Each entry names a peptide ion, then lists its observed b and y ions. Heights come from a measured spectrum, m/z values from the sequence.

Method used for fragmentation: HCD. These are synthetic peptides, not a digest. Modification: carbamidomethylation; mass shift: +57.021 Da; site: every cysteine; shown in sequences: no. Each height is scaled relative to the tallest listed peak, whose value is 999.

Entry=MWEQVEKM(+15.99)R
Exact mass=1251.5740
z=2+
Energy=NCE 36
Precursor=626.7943
M/Z          RA           ion
======================================
175.119      841          y1
318.127      999          b2
447.170      168          b3
450.249      207          y3
561.274      213          y8^2+
579.292      374          y4
678.360      402          y5
806.419      500          y6
935.461      547          y7

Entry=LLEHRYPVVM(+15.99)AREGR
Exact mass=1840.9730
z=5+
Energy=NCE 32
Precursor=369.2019
M/Z          RA           ion
======================================
175.119      409          y1
227.175      317          b2
232.140      945          y2
259.146      89           y4^2+
271.485      214          b6^3+
294.664      776          y5^2+
325.193      606          b5^2+
361.183      473          y3
368.182      959          y6^2+
406.724      835          b6^2+
417.716      999          y7^2+
450.575      130          y11^3+
455.251      263          b7^2+
467.250      219          y8^2+
496.261      464          y12^3+
504.785      178          b8^2+
515.777      267          y9^2+
539.276      268          y13^3+
588.321      89           y5
649.378      374          b5
812.441      305          b6

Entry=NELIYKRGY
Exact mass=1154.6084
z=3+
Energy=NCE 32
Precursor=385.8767
M/Z          RA           ion
======================================
182.081      122          y1
239.103      32           y2
244.093      28           b2
262.153      48           y4^2+
343.685      528          y5^2+
357.177      11           b3
395.204      150          y3
400.227      544          y6^2+
456.769      103          y7^2+
470.261      9            b4
523.299      664          y4
686.362      999          y5
799.446      150          y6

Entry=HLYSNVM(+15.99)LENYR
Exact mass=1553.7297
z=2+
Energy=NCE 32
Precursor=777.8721
M/Z          RA           ion
======================================
175.119      68           y1
251.150      999          b2
338.182      29           y2
414.214      133          b3
452.225      82           y3
501.246      27           b4
581.268      36           y4
615.289      35           b5
694.352      82           y5
709.343      7            y11^2+
714.357      60           b6
841.387      87           y6
861.392      21           b7
940.456      40           y7
1054.499     59           y8
1103.519     19           b9
1141.531     198          y9
1304.594     449          y10
1417.678     96           y11

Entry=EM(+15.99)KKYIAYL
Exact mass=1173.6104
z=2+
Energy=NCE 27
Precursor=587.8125
M/Z          RA           ion
======================================
132.102      207          y1
277.085      93           b2
295.165      999          y2
366.202      109          y3
385.726      26           y6^2+
440.733      51           b7^2+
449.773      20           y7^2+
522.265      443          b8^2+
523.291      185          y8^2+
696.339      49           b5
770.445      90           y6
809.423      195          b6
880.460      453          b7
898.540      193          y7
1043.523     156          b8

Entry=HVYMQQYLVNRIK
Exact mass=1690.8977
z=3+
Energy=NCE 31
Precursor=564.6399
M/Z          RA           ion
======================================
147.113      146          y1
237.135      345          b2
260.197      49           y2
266.123      29           b4^2+
315.208      59           y5^2+
330.152      215          b5^2+
371.750      102          y6^2+
394.181      212          b6^2+
400.198      270          b3
416.298      47           y3
453.282      91           y7^2+
475.713      82           b7^2+
517.311      30           y8^2+
530.341      448          y4
531.238      448          b4
581.341      53           y9^2+
629.409      999          y5
646.861      57           y10^2+
659.297      428          b5
716.861      50           b11^2+
728.392      342          y11^2+
742.493      841          y6
773.403      34           b12^2+
777.927      132          y12^2+
787.356      590          b6
905.557      460          y7
950.419      215          b7
1033.615     119          y8
1063.503     37           b8
1161.674     29           y9

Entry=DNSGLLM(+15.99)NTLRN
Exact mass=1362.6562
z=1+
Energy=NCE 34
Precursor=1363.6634
M/Z          RA           ion
======================================
230.077      68           b2
289.162      163          y2
374.131      297          b4
402.246      525          y3
487.215      632          b5
503.294      330          y4
600.299      877          b6
617.337      585          y5
747.334      212          b7
1047.562     72           y9
1231.610     453          b11
1248.636     999          y11

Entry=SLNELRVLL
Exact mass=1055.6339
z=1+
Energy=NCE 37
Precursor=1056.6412
M/Z          RA           ion
======================================
201.123      296          b2
315.166      358          b3
444.209      861          b4
500.355      607          y4
557.293      378          b5
613.440      902          y5
713.394      999          b6

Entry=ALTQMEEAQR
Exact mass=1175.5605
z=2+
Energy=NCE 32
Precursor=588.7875
M/Z          RA           ion
======================================
175.119      119          y1
185.128      326          b2
286.176      88           b3
303.178      51           y2
374.215      164          y3
382.174      6            y6^2+
414.235      19           b4
446.203      43           y7^2+
496.727      70           y8^2+
503.257      232          y4
545.275      22           b5
553.269      9            y9^2+
632.300      508          y5
674.318      6            b6
763.340      999          y6
891.399      337          y7
992.447      517          y8
1105.531     5            y9